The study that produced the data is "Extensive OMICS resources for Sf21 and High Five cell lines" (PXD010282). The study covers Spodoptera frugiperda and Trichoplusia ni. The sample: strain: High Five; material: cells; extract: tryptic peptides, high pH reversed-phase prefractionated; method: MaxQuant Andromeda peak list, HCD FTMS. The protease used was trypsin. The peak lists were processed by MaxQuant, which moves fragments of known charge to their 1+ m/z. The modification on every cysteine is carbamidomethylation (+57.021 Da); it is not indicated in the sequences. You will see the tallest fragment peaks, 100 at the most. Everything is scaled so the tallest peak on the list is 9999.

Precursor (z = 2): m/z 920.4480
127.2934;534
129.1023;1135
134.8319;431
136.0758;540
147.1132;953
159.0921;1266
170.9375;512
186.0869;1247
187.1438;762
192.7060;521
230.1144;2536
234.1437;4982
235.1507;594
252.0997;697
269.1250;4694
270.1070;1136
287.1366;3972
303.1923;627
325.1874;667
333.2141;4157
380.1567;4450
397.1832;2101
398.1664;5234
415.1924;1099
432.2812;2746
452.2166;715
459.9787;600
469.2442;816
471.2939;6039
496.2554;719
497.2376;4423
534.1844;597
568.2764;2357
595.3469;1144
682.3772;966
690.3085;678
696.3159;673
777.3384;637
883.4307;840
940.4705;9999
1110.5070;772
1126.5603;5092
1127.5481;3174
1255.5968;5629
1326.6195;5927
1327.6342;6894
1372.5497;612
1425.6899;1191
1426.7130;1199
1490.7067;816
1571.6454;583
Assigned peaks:
| m/z | ion |
|---|---|
| 129.1023 | y1-H2O |
| 136.0758 | Y immonium |
| 147.1132 | y1 |
| 159.0921 | W immonium |
| 186.0869 | b2 |
| 230.1144 | internal TQ |
| 234.1437 | y2 |
| 269.1250 | b3-H2O |
| 270.1070 | b3-NH3 |
| 287.1366 | b3 |
| 333.2141 | y3 |
| 397.1832 | b4-H2O |
| 398.1664 | b4-NH3 |
| 415.1924 | b4 |
| 432.2812 | y4 |
| 496.2554 | b5-H2O |
| 497.2376 | b5-NH3 |
| 568.2764 | b6-NH3 |
| 595.3469 | y5 |
| 682.3772 | y6 |
| 940.4705 | y9 |
| 1126.5603 | y10 |
| 1255.5968 | y11 |
| 1326.6195 | y12 |
| 1327.6342 | y12 13C |
| 1425.6899 | y13 |
Hits: {"QGTQVAEWGNSSYVVSK": 0.99}
PTMs: none
Formula: C80H122N22O28
Calculated mass: 1838.8799 Da
Error: +0.8 ppm
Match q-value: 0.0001
Protein match: carbonyl reductase (NADPH) (LOC113497934, A0A7E5VZM8)
Residues: 178-194
Organism: Trichoplusia ni
Observed mass: 1838.881 Da
Order not fixed by the main ion series: Q1-G2, G9-S11